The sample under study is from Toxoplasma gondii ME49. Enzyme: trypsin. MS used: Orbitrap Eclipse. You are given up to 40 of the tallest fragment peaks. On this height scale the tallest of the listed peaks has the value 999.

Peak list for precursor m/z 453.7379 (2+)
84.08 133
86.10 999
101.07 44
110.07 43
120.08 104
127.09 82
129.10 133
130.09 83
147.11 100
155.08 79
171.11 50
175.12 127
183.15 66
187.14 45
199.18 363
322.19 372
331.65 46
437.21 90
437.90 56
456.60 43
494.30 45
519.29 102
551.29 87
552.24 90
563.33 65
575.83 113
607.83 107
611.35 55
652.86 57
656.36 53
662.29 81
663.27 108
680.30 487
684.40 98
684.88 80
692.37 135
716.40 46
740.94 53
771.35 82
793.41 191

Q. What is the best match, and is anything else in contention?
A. LIQDDFR, probability 0.99

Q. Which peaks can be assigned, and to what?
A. 175.12 [y1] | 322.19 [y2] | 437.21 [y3] | 552.24 [y4] | 680.30 [y5] | 662.29 [y5-H2O] | 663.27 [y5-NH3] | 331.65 [y5-H2O^2+] | 199.18 [a2] | 86.10 [Imm-L/I] | 101.07 [Imm-Q] | 120.08 [Imm-F]

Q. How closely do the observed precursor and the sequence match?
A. The m/z should be 453.7376 in theory, so the error is +0.6 ppm.

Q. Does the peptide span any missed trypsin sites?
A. It has none.